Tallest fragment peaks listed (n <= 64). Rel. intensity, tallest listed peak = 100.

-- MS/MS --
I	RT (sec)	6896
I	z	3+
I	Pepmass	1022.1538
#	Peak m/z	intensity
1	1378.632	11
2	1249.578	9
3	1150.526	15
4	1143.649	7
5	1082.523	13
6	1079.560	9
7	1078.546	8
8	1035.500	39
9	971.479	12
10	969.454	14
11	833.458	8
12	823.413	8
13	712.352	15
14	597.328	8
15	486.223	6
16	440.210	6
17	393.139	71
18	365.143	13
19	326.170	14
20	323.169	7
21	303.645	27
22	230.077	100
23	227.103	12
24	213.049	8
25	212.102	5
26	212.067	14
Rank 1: DNYVPEVSALDQEIIEVDPDTK(cm)EM(ox)LK (35%); alternatively something else (65%)
Observed mass: 3063.440 Da
Explained peaks: b(2) at 230.077, b(3) at 393.139, y(8) at 1035.500, y(9) at 1150.526, internal-VPE at 326.170, b(2)-H2O at 212.067, a(3) at 365.143, internal-PE at 227.103, y(11) at 1378.632, y(10) at 1249.578, y(6) at 823.413, b(2)-NH3 at 213.049

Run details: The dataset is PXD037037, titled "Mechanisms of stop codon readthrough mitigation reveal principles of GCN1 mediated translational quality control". Species in the dataset: Caenorhabditis elegans and Homo sapiens. The study examines how metazoan cells clear proteins made by stop codon readthrough into the 3′UTR, involving the BAG6 chaperone complex and the ribosome collision sensor GCN1. Proteomics covers affinity pull-downs (GFP-Trap interactome and mRNA pull-down of a YFP reporter) from C. elegans and samples from human HEK293 cells. Protease used: trypsin. Run on Q Exactive HF, fragmented with HCD.